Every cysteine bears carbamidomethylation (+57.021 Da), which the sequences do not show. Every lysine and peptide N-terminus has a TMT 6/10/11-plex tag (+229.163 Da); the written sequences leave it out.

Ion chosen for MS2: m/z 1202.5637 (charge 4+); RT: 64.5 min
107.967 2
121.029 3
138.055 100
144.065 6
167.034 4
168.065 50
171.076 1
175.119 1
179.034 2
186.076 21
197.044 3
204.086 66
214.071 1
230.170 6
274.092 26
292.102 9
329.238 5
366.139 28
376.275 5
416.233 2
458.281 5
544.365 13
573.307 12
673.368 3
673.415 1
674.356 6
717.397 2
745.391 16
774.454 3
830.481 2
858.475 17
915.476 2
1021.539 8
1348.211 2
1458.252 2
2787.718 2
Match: unassigned
Precursor neutral mass: 4806.226 Da

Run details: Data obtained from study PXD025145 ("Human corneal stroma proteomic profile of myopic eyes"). The sample analysed here came from Homo sapiens. Sample details: run type: fraction series; material: corneal stroma tissue (surgical lenticule); clinical group: myopia; tmt channels: low myopia (3 pools) and high myopia (3 pools); fraction: fraction 2. Protein cleavage by trypsin. Instrument: Q Exactive (fragmentation by HCD).